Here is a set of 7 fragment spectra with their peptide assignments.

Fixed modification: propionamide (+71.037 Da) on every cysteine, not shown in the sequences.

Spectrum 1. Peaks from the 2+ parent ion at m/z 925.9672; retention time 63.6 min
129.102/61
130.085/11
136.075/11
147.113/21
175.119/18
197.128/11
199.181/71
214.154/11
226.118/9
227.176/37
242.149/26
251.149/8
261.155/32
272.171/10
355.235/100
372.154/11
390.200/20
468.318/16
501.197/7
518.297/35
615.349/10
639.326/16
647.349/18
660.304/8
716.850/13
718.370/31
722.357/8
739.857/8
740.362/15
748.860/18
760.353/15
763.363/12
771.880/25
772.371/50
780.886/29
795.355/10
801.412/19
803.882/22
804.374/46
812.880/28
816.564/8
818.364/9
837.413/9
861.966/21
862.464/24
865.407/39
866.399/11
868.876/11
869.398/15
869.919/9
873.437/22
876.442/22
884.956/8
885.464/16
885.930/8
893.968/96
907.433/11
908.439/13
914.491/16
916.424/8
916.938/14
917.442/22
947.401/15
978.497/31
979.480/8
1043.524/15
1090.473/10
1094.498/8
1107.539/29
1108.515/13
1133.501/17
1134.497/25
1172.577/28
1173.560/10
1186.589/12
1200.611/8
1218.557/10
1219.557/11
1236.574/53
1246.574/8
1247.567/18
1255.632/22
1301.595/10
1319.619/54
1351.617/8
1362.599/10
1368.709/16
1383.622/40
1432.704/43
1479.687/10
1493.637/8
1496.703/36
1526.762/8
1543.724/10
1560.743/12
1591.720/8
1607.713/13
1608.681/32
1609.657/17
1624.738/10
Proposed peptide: LIQLM[Oxidation]EEIM[Oxidation]AEKENK (0.99)
Formula: C78H135N19O28S2 | Monoisotopic mass: 1849.9165 Da | Precursor error: +1.8 ppm | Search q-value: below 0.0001 | Protein match: Probable ATP-dependent RNA helicase DDX17 (DDX17, Q92841)
Ions assigned:
129.10,y1-H2O
130.09,y1-NH3
147.11,y1
199.18,a2
214.15,internal IQ-CO
227.18,b2
242.15,internal IQ
261.16,y2
355.24,b3
390.20,y3
468.32,b4
518.30,y4
615.35,b5
647.35,y5
716.85,y12-CH4SO²⁺
718.37,y6
722.36,b12-H2O²⁺
739.86,y12-H2O²⁺
748.86,y12²⁺
780.89,y13-CH4SO²⁺
801.41,y7-CH4SO
803.88,y13-H2O²⁺
804.37,y13-NH3²⁺
812.88,y13²⁺
865.41,y7
873.44,b7
893.97,p-CH4SO²⁺
914.49,y8-CH4SO
917.44,p-NH3²⁺
978.50,y8
1107.54,y9
1172.58,y10-CH4SO
1186.59,b10-H2O
1218.56,y10-H2O
1219.56,y10-NH3
1236.57,y10
1319.62,y11-CH4SO
1383.62,y11
1432.70,y12-CH4SO
1479.69,y12-NH3
1496.70,y12
1607.71,y13-NH3
1624.74,y13

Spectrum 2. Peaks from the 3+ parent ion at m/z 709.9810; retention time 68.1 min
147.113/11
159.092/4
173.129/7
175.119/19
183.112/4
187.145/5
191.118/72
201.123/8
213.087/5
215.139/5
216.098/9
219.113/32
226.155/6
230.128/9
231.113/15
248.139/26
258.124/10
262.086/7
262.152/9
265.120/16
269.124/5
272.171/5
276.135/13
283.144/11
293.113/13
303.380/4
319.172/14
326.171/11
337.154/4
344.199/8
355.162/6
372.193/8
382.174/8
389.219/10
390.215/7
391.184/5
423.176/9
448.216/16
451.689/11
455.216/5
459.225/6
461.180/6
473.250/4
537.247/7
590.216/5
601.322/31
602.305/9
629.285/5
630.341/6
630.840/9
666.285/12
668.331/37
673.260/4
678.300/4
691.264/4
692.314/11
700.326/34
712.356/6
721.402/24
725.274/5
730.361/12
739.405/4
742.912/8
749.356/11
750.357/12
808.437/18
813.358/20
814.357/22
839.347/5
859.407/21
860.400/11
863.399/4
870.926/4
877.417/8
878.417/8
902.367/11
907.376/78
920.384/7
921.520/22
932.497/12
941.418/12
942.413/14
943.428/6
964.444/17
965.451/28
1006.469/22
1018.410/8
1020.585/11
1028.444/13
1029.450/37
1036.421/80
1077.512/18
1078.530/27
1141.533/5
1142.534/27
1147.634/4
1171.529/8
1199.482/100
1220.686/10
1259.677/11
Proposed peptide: M[Oxidation]NAQETATGMAFEEPIDEK (0.90)
Formula: C88H138N22O35S2 | Monoisotopic mass: 2126.9136 Da | Precursor error: +3.5 ppm | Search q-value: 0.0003 | Protein match: 17S U2 SnRNP complex component HTATSF1 (HTATSF1, O43719)
Ions assigned:
147.11,y1
262.09,b2
269.12,b3-CH4SO
391.18,y3
461.18,b4
590.22,b5
601.32,y5
673.26,b6-H2O
691.26,b6
712.36,y6-H2O
730.36,y6
859.41,y7
902.37,b9-H2O
920.38,b9
1006.47,y8
1077.51,y9

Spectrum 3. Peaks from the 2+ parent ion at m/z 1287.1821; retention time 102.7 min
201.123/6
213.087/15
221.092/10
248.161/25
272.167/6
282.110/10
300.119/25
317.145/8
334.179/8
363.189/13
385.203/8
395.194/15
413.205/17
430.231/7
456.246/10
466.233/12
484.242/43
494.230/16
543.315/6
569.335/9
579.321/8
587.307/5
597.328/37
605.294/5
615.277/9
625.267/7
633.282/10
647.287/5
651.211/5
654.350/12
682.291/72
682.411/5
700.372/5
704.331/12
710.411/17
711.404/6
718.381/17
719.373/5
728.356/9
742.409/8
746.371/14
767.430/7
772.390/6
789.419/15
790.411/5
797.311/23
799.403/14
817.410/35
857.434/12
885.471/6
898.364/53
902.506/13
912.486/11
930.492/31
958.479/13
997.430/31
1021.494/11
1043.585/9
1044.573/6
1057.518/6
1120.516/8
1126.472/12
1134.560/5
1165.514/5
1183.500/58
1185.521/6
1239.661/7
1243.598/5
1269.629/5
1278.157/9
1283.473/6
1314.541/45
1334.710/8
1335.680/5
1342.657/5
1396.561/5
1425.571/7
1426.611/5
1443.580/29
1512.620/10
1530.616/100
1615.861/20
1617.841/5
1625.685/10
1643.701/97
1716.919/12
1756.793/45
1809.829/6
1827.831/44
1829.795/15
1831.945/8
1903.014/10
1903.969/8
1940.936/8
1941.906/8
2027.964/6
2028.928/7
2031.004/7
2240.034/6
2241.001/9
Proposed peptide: KAETIQADTPALSLIAETVEDMVK (0.90)
Formula: C111H189N27O40S | Monoisotopic mass: 2572.3306 Da | Precursor error: +7.4 ppm | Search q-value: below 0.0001 | Protein match: Mediator of RNA polymerase II transcription subunit 1 (MED1, Q15648)
Ions assigned:
413.21,b4-NH3
430.23,b4
543.32,b5
654.35,b6-NH3
742.41,b7
857.43,b8
930.49,a9
958.48,b9
1021.49,y9
1134.56,y10
1239.66,b12
1278.16,p-H2O²⁺
1334.71,y12
1615.86,y15
1716.92,y16
1831.95,y17
2031.00,y19

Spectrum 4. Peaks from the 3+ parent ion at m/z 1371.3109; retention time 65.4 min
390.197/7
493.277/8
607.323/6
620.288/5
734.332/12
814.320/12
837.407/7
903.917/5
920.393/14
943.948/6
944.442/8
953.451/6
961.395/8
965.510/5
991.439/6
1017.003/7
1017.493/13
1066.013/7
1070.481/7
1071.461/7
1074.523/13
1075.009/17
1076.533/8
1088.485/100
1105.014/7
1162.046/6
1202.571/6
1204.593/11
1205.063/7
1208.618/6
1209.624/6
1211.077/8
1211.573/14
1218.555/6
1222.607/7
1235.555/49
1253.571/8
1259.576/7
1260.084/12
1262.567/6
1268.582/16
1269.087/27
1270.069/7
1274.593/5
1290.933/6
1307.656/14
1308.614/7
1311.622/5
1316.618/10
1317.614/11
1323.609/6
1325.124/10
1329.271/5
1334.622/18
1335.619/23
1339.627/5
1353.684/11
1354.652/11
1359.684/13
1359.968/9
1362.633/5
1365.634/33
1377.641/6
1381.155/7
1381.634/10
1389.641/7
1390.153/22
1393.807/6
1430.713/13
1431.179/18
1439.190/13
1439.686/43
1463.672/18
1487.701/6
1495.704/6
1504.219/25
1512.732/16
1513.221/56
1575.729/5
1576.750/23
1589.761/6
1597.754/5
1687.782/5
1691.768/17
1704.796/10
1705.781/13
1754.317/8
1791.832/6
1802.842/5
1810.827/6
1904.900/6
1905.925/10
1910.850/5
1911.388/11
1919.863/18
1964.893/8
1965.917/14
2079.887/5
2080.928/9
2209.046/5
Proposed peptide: EILHNTEKEQHTEDTVKDCVDIEVFPAGENTEDQK (0.99)
Formula: C173H271N47O67S | Monoisotopic mass: 4110.8964 Da | Precursor error: +3.5 ppm | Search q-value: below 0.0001 | Protein match: Leucine-rich repeat flightless-interacting protein 1 (LRRFIP1, Q32MZ4)
Ions assigned:
390.20,y3
493.28,b4
607.32,b5
620.29,y5
734.33,y6
837.41,b7
920.39,y8
943.95,b16-H2O²⁺
944.44,b16-NH3²⁺
965.51,b8
991.44,y9
1017.00,b17²⁺
1066.01,b18-NH3²⁺
1070.48,y10-H2O
1071.46,y10-NH3
1074.52,b18²⁺
1076.53,b9-H2O
1088.49,y10
1202.57,b20-NH3²⁺
1204.59,b10-H2O
1211.08,b20²⁺
1211.57,b20²⁺+i
1222.61,b10
1235.56,y11
1253.57,y22-NH3²⁺
1259.58,b21-H2O²⁺
1260.08,b21-NH3²⁺
1268.58,b21²⁺
1269.09,b21²⁺+i
1316.62,y12-H2O
1317.61,y12-NH3
1325.12,b22²⁺
1334.62,y12
1335.62,y12+i
1359.68,b11
1365.63,p-NH3³⁺
1381.16,b23-NH3²⁺
1389.64,b23²⁺
1390.15,b23²⁺+i
1439.19,b24²⁺
1439.69,b24²⁺+i
1463.67,y13
1504.22,b25-NH3²⁺
1512.73,b25²⁺
1513.22,b25²⁺+i
1576.75,y14
1589.76,b13
1687.78,b14-NH3
1691.77,y15
1704.80,b14
1904.90,b16
1910.85,b33-NH3²⁺
1964.89,y17
2079.89,y18

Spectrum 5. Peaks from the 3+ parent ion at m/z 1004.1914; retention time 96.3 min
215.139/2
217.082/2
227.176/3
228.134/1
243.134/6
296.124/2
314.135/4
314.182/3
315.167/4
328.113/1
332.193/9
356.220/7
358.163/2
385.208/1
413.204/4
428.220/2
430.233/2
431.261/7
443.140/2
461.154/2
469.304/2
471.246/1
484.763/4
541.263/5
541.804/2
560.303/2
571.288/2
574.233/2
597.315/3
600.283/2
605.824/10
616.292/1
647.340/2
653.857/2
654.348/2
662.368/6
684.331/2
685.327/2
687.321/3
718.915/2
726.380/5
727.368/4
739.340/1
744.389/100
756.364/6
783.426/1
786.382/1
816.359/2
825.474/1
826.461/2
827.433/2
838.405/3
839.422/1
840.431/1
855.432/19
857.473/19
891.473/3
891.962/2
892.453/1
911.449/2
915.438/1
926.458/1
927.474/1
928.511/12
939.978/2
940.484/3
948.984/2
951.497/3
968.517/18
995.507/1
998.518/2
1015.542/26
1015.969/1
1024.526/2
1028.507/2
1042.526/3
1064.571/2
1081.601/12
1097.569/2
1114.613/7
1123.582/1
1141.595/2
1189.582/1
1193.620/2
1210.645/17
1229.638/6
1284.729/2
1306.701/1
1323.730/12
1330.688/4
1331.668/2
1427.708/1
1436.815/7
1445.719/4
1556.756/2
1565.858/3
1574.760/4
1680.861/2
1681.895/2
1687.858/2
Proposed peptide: KQENANAVLLELLEDTDVSAIPSEVQGK (0.99)
Formula: C129H216N34O48 | Monoisotopic mass: 3009.5506 Da | Precursor error: +0.6 ppm | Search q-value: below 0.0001 | Protein match: Paraneoplastic antigen Ma2 (PNMA2, Q9UL42)
Ions assigned:
215.14,internal LE-CO
217.08,internal DT
227.18,internal LL
228.13,internal VQ
243.13,internal LE
296.12,internal PSE-H2O
314.14,internal PSE
314.18,y3-H2O
315.17,y3-NH3
332.19,y3
356.22,internal LLE
358.16,internal LED
413.20,internal PSEV
428.22,b8²⁺
431.26,y4
461.15,internal EDTD
469.30,internal LLEL
471.25,internal LLED
484.76,b9²⁺
541.26,internal PSEVQ
560.30,y5
571.29,b5
597.32,b11-NH3²⁺
605.82,b11²⁺
647.34,y6
653.86,b12-NH3²⁺
662.37,b12²⁺
685.33,b6
718.92,b13²⁺
726.38,y7-H2O
727.37,y7-NH3
739.34,b7-NH3
744.39,y7
756.36,b7
783.43,b14²⁺
827.43,a8
838.41,b8-NH3
855.43,b8
857.47,y8
891.47,b16²⁺
891.96,y17-H2O²⁺
892.45,y17-NH3²⁺
928.51,y9
939.98,b17-H2O²⁺
940.48,b17-H2O²⁺+i
948.98,b17²⁺
951.50,b9-NH3
968.52,b9
998.52,b18²⁺
1015.54,y10
1064.57,b10-NH3
1081.60,b10
1114.61,y11
1193.62,b11-NH3
1210.65,b11
1229.64,y12
1306.70,b12-NH3
1323.73,b12
1330.69,y13
1331.67,b25-NH3²⁺
1427.71,y14-H2O
1436.82,b13
1445.72,y14
1556.76,y15-H2O
1565.86,b14
1574.76,y15

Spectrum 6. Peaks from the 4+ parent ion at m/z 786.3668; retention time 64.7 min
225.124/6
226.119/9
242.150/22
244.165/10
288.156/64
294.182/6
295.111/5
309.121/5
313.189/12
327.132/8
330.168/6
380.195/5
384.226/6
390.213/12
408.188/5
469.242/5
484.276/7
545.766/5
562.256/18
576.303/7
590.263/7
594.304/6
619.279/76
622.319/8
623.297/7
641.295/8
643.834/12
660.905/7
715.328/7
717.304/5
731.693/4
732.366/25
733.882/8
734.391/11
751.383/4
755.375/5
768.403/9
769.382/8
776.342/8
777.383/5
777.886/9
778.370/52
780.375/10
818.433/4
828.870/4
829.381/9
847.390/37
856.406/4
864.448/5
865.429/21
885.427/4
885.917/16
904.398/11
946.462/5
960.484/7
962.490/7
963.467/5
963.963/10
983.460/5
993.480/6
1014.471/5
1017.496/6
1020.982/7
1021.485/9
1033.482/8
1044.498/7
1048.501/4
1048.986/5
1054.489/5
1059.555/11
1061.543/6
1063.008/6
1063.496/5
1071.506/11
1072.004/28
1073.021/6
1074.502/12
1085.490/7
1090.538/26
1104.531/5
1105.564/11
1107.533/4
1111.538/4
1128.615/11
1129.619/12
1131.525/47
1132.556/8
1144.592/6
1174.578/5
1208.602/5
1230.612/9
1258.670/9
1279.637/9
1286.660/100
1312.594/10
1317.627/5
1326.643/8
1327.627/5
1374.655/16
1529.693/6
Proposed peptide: LQAALDDEEAGGRPAM[Oxidation]EPGNGSLDLGGDSAGR (0.90)
Formula: C126H204N40O52S | Monoisotopic mass: 3141.4269 Da | Precursor error: +3.6 ppm | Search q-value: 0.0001 | Protein match: Heterogeneous nuclear ribonucleoprotein U (HNRNPU, Q00839)
Ions assigned:
225.12,b2-NH3
242.15,b2
313.19,b3
384.23,b4
390.21,y4
562.26,y6
619.28,y7
715.33,y8-NH3
732.37,y8
829.38,y9-H2O
847.39,y9
856.41,b8
885.92,b17²⁺
960.48,y10
1104.53,y12
1326.64,b13

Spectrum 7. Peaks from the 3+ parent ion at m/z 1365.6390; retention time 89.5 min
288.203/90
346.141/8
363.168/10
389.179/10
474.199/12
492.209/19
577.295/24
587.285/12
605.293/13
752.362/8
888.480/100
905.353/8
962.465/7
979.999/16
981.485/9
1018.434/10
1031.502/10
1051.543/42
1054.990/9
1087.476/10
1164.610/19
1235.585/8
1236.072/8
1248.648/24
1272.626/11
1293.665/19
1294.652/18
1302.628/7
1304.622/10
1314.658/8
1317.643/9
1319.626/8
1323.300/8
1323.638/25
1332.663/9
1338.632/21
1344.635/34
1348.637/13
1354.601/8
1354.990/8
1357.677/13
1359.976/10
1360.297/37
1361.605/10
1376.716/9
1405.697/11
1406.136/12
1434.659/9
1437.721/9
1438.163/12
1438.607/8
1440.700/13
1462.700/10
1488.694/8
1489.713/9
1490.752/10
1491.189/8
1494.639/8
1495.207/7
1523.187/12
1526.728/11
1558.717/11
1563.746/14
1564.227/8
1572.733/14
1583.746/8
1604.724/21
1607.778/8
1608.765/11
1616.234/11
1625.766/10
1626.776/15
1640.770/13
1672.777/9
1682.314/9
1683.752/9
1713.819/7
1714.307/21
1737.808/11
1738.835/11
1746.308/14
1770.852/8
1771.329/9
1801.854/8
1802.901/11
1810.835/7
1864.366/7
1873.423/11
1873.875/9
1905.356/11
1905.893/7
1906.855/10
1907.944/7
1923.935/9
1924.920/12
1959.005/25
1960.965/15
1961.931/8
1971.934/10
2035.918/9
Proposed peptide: ESFQIFLDELHEHGQLHSM[Oxidation]SSWM[Oxidation]ELYPTISSDIR (0.90)
Formula: C181H268N46O59S2 | Monoisotopic mass: 4093.8826 Da | Precursor error: +3.1 ppm | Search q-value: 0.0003 | Protein match: Pre-mRNA-processing factor 40 homolog A (PRPF40A, O75400)
Ions assigned:
288.20,y2
346.14,b3-H2O
363.17,internal SFQ
474.20,b4-H2O
492.21,b4
577.30,y5
587.29,b5-H2O
605.29,b5
752.36,b6
888.48,y8
962.47,b16²⁺
1051.54,y9
1164.61,y10
1235.59,y21²⁺
1293.67,y11
1359.98,p-NH3³⁺
1440.70,y12
1488.69,b12
1608.77,y13-H2O
1625.77,b13
1626.78,y13
1713.82,y14
1810.84,b15
1905.89,b16-H2O
1923.94,b16

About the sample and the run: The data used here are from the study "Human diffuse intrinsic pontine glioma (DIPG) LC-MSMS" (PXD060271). This one is from Homo sapiens. The study examines how H3.3K27M oncohistones drive CREB5/ID1 expression to sustain stem-like states in diffuse intrinsic pontine glioma (DIPG) cells, and how CREB5 works with the chromatin remodeler BRG1. This dataset is an anti-Flag immunoprecipitation mass spectrometry experiment in DIPG cells, comparing a Flag-tagged bait with an empty vector control. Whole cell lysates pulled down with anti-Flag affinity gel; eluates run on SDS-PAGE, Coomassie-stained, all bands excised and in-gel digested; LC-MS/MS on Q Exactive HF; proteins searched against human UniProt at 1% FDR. The protein sample was treated with trypsin for digestion. Instrument used: Q Exactive HF. Fragmentation used: HCD.